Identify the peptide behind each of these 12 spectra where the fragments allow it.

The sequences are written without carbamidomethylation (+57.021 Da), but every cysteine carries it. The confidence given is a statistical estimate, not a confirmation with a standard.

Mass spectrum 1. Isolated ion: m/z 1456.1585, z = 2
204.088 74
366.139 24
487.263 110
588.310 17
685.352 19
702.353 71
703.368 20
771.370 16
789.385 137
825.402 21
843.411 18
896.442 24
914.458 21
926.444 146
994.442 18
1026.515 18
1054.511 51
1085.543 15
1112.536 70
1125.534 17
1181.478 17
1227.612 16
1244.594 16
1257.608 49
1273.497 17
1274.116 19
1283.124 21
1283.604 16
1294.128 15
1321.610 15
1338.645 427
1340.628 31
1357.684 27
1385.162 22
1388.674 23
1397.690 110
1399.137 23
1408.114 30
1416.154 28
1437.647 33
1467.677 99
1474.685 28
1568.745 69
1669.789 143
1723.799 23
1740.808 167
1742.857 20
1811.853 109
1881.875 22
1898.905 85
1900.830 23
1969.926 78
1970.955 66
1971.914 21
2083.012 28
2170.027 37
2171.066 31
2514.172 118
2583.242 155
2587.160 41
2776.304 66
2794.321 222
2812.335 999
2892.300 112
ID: TQS[Phospho]GSSLSLASAATTEPESVHSGGTPSQR picked at isotope +1 (toss-up, 60%); T[Phospho]QSGSSLSLASAATTEPESVHSGGTPSQR picked at isotope +1 (long shot, 35%)
Too few site-determining ions to place the modification firmly.
Protein's organism: Homo sapiens
Fragment matches for the first candidate:
mz,ion
487.263,y4
588.310,y5
702.353,y7
771.370,y8-H2O
789.385,y8
843.411,b9-H3PO4
914.458,b10-H3PO4
926.444,y9
994.442,b10-H2O
1085.543,y22++
1112.536,y11
1244.594,b14-H3PO4
1257.608,y26++
1321.610,y13-NH3
1338.645,y13
1467.677,y14
1474.685,b16-H3PO4
1568.745,y15
1669.789,y16
1723.799,y17-NH3
1740.808,y17
1811.853,y18
1881.875,y19-NH3
1898.905,y19
1969.926,y20
2083.012,y21
2170.027,y22
2514.172,y26
2583.242,y27-H3PO4

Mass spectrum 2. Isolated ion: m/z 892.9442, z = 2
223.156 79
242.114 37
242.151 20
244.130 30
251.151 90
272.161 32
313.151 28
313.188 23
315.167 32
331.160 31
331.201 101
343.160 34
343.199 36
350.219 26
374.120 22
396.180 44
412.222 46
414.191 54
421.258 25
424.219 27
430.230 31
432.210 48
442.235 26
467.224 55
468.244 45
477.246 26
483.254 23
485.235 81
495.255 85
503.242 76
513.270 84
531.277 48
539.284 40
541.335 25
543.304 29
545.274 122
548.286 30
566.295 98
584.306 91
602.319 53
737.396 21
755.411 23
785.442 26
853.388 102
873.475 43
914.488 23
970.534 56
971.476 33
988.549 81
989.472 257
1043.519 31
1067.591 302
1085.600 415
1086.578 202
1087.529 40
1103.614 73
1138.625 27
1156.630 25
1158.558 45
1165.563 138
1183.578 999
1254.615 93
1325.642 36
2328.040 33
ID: VATSTAAPPPPSS[Phospho]PLPSK (likely, 75%); VATSTAAPPPPS[Phospho]SPLPSK (long shot, 10%)
Too few site-determining ions to place the modification firmly.
Protein's organism: Homo sapiens
Fragment matches for the first candidate:
mz,ion
244.130,TAA internal
272.161,b3
313.188,y3-H2O
331.160,STAA internal
331.201,y3
442.235,b5-H2O
513.270,b6-H2O
531.277,b6
541.335,y5
543.304,y11-H3PO4++
584.306,b7-H2O
602.319,b7
988.549,y10-H3PO4
989.472,y9
1085.600,y11-H3PO4
1156.630,y12-H3PO4
1165.563,y11-H2O
1183.578,y11
1254.615,y12
1325.642,y13

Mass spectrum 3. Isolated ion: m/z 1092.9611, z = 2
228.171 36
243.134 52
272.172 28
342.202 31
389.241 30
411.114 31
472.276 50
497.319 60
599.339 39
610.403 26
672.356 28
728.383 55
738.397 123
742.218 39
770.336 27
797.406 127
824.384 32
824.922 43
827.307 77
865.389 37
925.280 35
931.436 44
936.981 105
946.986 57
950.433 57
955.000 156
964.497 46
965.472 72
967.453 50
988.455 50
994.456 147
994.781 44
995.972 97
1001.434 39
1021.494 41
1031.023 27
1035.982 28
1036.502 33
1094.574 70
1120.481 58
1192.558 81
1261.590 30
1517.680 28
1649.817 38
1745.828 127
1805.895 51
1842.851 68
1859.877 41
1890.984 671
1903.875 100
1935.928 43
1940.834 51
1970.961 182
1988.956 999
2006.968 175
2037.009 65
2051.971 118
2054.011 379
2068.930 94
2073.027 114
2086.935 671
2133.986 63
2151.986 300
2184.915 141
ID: IEVKEES[Phospho]PQS[Phospho]KAET[Phospho]ELK (very likely, 90%)
Mods: phosphorylation on S7, phosphorylation on S10 and phosphorylation on T14
Matched intensity: 12%
Protein's organism: Homo sapiens
Fragment matches:
mz,ion
243.134,b2
342.202,b3
389.241,y3
472.276,y4-H3PO4
599.339,b5
672.356,y6-H3PO4
728.383,b6
770.336,y6
797.406,b7-H3PO4
967.453,y8-H3PO4
1120.481,b9
1192.558,y10-H3PO4
1517.680,b13-H3PO4
1940.834,b16-H3PO4
2184.915,p

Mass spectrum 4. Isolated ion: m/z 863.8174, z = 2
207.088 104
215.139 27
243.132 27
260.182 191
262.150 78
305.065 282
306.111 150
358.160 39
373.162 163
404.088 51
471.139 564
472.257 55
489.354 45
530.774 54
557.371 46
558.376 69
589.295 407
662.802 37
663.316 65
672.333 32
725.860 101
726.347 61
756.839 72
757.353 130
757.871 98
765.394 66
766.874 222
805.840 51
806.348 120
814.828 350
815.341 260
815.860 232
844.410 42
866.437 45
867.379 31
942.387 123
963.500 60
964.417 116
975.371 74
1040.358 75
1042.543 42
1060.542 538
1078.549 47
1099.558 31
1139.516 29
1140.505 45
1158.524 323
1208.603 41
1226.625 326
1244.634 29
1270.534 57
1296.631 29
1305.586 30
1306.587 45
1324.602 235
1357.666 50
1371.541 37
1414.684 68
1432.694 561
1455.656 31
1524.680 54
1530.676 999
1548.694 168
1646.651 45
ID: HS[Phospho]PS[Phospho]PPPPT[Phospho]PTESR (near certain, 99%)
Mods: phosphorylation on S2, phosphorylation on S4 and phosphorylation on T9
Matched intensity: 39%
Protein's organism: Homo sapiens
Fragment matches:
mz,ion
207.088,b2-H3PO4
262.150,y2
305.065,b2
471.139,b4-H3PO4
530.774,y10-H3PO4++
589.295,y5
662.802,y12-H3PO4++
672.333,y6-H3PO4
814.828,p-H3PO4++
866.437,y8-H3PO4
963.500,y9-H3PO4
964.417,y8
1040.358,b9-H3PO4
1060.542,y10-H3PO4
1140.505,y10-H2O
1158.524,y10
1324.602,y12-H3PO4

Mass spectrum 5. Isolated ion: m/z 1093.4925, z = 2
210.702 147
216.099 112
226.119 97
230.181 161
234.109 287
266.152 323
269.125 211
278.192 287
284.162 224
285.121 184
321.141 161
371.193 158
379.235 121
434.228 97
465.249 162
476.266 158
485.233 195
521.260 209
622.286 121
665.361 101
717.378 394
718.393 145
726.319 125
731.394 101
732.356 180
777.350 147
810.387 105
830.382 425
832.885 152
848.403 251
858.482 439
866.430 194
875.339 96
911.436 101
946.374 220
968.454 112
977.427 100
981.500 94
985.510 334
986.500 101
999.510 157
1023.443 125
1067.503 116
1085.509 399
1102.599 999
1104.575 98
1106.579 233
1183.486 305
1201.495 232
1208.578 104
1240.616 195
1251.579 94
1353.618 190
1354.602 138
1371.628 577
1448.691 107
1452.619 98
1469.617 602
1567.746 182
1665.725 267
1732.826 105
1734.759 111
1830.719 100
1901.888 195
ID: S[Phospho]SSEPAVHAPGTPGNPVSLSTN (toss-up, 50%); SSS[Phospho]EPAVHAPGTPGNPVSLSTN (long shot, 30%); SS[Phospho]SEPAVHAPGTPGNPVSLSTN (long shot, 10%)
Too few site-determining ions to place the modification firmly.
Protein's organism: Homo sapiens
Fragment matches for the first candidate:
mz,ion
216.099,y2-H2O
226.119,APG internal
234.109,y2
266.152,PVS-H2O internal
269.125,PGN internal
284.162,PVS internal
321.141,y3
434.228,y4
465.249,PGNPV internal
476.266,PAVHA internal
521.260,y5
717.378,y7
726.319,b15-H2O++
777.350,b8-H3PO4
848.403,b9-H3PO4
875.339,b8
946.374,b9
968.454,y10-NH3
985.510,y10
1183.486,b12-H2O
1201.495,b12
1240.616,y13
1371.628,b15-H3PO4
1448.691,y15
1469.617,b15
1567.746,b17-H3PO4
1665.725,b17
1734.759,b18-H2O

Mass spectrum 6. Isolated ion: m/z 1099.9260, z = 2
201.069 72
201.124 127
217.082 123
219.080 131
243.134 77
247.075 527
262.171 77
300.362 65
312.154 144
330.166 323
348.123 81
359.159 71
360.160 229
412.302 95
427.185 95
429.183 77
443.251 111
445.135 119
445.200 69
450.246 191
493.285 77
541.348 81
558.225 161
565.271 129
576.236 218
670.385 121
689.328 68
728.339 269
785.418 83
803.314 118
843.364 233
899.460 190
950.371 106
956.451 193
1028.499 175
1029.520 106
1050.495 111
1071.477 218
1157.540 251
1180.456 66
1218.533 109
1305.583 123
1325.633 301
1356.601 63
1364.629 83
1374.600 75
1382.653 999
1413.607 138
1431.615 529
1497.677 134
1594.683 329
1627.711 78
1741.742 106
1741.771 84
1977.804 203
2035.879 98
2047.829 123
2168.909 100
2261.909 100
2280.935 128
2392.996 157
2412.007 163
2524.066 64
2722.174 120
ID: SAAEM[Oxidation]YGS[Phospho]SFDLDYDFQR picked at isotope +1 (very likely, 95%)
Mods: oxidation on M5 and phosphorylation on S8
Matched intensity: 25%
Protein's organism: Homo sapiens
Fragment matches:
mz,ion
348.123,AEM[Oxidation] internal
359.159,b4
450.246,y3
565.271,y4
728.339,y5
843.364,y6
956.451,y7
1071.477,y8
1218.533,y9
1305.583,y10
1374.600,y11-H3PO4
1431.615,y12-H3PO4
1594.683,y13-H3PO4

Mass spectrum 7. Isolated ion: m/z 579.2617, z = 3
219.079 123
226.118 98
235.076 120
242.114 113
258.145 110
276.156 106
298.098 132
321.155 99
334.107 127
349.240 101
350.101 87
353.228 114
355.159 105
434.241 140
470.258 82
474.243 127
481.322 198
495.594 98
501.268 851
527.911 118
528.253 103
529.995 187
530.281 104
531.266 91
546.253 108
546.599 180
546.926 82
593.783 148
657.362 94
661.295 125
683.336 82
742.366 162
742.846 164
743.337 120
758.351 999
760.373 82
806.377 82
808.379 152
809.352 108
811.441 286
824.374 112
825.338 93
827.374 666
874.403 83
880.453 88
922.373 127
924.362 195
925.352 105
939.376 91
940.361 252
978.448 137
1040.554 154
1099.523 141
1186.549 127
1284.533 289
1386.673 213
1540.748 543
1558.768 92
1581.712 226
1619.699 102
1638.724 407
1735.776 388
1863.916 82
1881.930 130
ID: PGPSLSGSKS[Phospho]PCPQEK (near certain, 99%)
Mods: phosphorylation on S10
Matched intensity: 59%
Protein's organism: Homo sapiens
Fragment matches:
mz,ion
226.118,PQ internal
242.114,GPS internal
258.145,y2-H2O
276.156,y2
321.155,b4-H2O
434.241,b5-H2O
501.268,y4
546.599,p-H3PO4+++
593.783,y11-H3PO4++
661.295,y5
683.336,b8
742.366,y14-H3PO4++
758.351,y6
811.441,b9
827.374,y7-H3PO4
880.453,b10-H3PO4
925.352,y7
1099.523,y10-H3PO4
1186.549,y11-H3PO4
1284.533,y11
1386.673,y13-H3PO4
1540.748,y15-H3PO4
1581.712,y14
1638.724,y15
1735.776,p

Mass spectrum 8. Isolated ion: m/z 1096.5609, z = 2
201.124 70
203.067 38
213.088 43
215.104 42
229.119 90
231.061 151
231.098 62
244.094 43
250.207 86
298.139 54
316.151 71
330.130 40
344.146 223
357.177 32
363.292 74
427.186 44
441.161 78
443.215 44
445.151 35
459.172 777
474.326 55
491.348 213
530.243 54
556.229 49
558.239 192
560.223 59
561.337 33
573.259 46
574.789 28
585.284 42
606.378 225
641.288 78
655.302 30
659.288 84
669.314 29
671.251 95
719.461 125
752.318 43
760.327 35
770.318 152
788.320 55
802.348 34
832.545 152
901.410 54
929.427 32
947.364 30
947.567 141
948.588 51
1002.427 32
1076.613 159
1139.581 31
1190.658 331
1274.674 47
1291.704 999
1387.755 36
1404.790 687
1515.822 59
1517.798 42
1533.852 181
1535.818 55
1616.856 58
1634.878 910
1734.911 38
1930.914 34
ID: DDLDVTELTNEDLLDQLVK[Label:2H(4)] (near certain, 99%)
Mods: a SILAC label on K19
Matched intensity: 83%
Protein's organism: Homo sapiens
Fragment matches:
mz,ion
201.124,VT internal
203.067,a2
213.088,TE-H2O internal
215.104,DV internal
229.119,DL internal
231.061,b2
231.098,TE internal
244.094,NE internal
250.207,y2
316.151,a3
344.146,b3
357.177,LDQ internal
363.292,y3
441.161,b4-H2O
443.215,DLDV internal
459.172,b4
474.326,y4-NH3
491.348,y4
530.243,a5
558.239,b5
606.378,y5
659.288,b6
719.461,y6
770.318,b7-H2O
832.545,y7
901.410,b8
947.567,y8
1076.613,y9
1190.658,y10
1274.674,y11-NH3
1291.704,y11
1387.755,y12-NH3
1404.790,y12
1515.822,y13-H2O
1616.856,y14-H2O
1634.878,y14

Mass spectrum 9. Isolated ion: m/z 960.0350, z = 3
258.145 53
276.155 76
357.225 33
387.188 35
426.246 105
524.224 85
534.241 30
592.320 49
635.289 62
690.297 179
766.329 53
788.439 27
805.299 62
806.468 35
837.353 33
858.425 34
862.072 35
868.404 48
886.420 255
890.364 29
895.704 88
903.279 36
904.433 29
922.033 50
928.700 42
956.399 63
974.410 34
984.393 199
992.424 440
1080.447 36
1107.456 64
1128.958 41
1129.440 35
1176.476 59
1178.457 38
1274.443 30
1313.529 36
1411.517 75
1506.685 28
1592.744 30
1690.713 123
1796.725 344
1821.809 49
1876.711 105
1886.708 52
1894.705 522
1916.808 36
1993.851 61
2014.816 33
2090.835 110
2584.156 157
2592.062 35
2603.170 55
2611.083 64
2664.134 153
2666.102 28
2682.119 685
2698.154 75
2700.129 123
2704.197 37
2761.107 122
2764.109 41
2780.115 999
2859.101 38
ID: VTRS[Phospho]PS[Phospho]PVPQEEHS[Phospho]DPEMTEEEK (near certain, 98%)
Mods: phosphorylation on S4, phosphorylation on S6 and phosphorylation on S14
Matched intensity: 46%
Protein's organism: Homo sapiens
Fragment matches:
mz,ion
258.145,y2-H2O
276.155,y2
357.225,b3
387.188,y3-H2O
426.246,b4-H3PO4
524.224,b4
534.241,y4
635.289,y5
690.297,b6-H3PO4
766.329,y6
886.420,b8-H3PO4
956.399,a8
974.410,y8-H2O
984.393,b8
992.424,y8
1107.456,y9
1128.958,y19-H3PO4++
1176.476,y10-H3PO4
1274.443,y10
1313.529,y11-H3PO4
1411.517,y11
1506.685,b13-H3PO4
1796.725,y15-H3PO4
1876.711,y15-H2O
1894.705,y15
2014.816,b17-H3PO4
2090.835,y17

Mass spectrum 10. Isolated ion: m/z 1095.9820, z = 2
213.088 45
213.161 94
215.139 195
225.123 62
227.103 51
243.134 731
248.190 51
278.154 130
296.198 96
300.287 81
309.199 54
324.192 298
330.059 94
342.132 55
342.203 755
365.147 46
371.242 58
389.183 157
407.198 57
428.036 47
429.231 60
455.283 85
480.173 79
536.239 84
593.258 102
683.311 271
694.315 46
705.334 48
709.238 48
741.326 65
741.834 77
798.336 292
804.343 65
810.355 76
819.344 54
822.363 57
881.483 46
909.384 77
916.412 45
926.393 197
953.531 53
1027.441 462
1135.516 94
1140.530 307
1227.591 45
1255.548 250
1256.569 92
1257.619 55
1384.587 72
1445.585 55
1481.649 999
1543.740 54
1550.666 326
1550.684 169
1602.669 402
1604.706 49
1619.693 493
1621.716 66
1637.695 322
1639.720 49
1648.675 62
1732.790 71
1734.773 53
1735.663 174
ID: ELVLSS[Phospho]PEDLTQDFEEMK picked at isotope +1 (very likely, 90%); ELVLS[Phospho]SPEDLTQDFEEMK picked at isotope +1 (long shot, 5%)
Too few site-determining ions to place the modification firmly.
Mods: phosphorylation on S6
Matched intensity: 68%
Protein's organism: Homo sapiens
Fragment matches for the first candidate:
mz,ion
213.161,LV internal
215.139,a2
225.123,b2-H2O
227.103,PE internal
243.134,b2
278.154,y2
324.192,b3-H2O
342.132,PED internal
342.203,b3
389.183,y3-H2O
407.198,y3
455.283,b4
536.239,y4
683.311,y5
741.326,y12++
741.834,y12++ isotope
798.336,y6
819.344,y14-H3PO4++
926.393,y7
1027.441,y8
1140.530,y9
1255.548,y10
1384.587,y11
1481.649,y12
1550.666,y13-H3PO4
1637.695,b14-NH3
1648.675,y13
1735.663,y14

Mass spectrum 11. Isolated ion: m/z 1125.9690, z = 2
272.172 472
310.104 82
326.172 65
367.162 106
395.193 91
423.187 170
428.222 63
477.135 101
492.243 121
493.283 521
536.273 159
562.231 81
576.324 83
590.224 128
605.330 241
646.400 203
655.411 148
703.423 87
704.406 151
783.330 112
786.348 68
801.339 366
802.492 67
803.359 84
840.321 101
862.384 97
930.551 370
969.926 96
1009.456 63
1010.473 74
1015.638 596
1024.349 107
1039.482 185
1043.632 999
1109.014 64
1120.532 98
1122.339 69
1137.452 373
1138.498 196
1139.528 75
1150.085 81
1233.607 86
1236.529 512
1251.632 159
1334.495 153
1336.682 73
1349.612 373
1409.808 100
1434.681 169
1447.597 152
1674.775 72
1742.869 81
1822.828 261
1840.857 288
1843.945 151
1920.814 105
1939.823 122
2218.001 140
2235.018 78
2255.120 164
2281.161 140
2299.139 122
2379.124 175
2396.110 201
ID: LTPS[Phospho]PDIIVLS[Phospho]DNEASS[Phospho]PR (toss-up, 60%); LT[Phospho]PSPDIIVLS[Phospho]DNEASS[Phospho]PR (long shot, 30%)
Too few site-determining ions to place the modification firmly.
Protein's organism: Homo sapiens
Fragment matches for the first candidate:
mz,ion
272.172,y2
326.172,PDI internal
428.222,y4-H3PO4
477.135,PS[Phospho]PD internal
590.224,PS[Phospho]PDI internal
786.348,b7-H2O
840.321,y7
969.926,y17-H3PO4++
1122.339,y9
1137.452,y10-H3PO4
1236.529,y11-H3PO4
1334.495,y11
1349.612,y12-H3PO4
1447.597,y12
1674.775,y15-H3PO4

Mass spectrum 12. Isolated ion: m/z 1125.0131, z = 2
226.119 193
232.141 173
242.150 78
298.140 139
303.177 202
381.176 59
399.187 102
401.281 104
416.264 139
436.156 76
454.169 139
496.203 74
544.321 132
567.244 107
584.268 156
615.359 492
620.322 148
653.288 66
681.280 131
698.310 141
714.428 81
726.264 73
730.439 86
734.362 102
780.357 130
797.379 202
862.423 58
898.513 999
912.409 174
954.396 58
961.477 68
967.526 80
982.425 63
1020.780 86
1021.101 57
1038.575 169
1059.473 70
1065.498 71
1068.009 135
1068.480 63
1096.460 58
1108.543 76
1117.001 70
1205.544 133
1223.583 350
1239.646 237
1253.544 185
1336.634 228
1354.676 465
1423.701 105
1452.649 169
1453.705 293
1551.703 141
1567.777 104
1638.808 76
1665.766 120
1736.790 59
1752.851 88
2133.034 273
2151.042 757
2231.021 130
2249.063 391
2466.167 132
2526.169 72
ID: PAETNANVDNSAS[Phospho]PSVAQLAGR (near certain, 99%)
Mods: phosphorylation on S13
Matched intensity: 60%
Protein's organism: Homo sapiens
Fragment matches:
mz,ion
232.141,y2
242.150,QL internal
298.140,b3
303.177,y3
381.176,b4-H2O
399.187,b4
416.264,y4
496.203,b5-NH3
544.321,y5
567.244,b6-NH3
584.268,b6
615.359,y6
620.322,y13-H3PO4++
681.280,b7-NH3
698.310,b7
714.428,y7
780.357,b8-NH3
797.379,b8
898.513,y9
912.409,b9
967.526,y10-H3PO4
1038.575,y11-H3PO4
1065.498,y10
1096.460,b11-NH3
1223.583,y12
1239.646,y13-H3PO4
1253.544,b13-H3PO4
1354.676,y14-H3PO4
1452.649,y14
1551.703,y15
1567.777,y16-H3PO4
1638.808,y17-H3PO4
1665.766,y16
1736.790,y17
1752.851,y18-H3PO4

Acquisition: The sample was obtained from Homo sapiens. Peptides were produced with trypsin as the protease. Instrument = Q Exactive HF-X. The peak lists were processed by MaxQuant, which moves fragments of known charge to their 1+ m/z.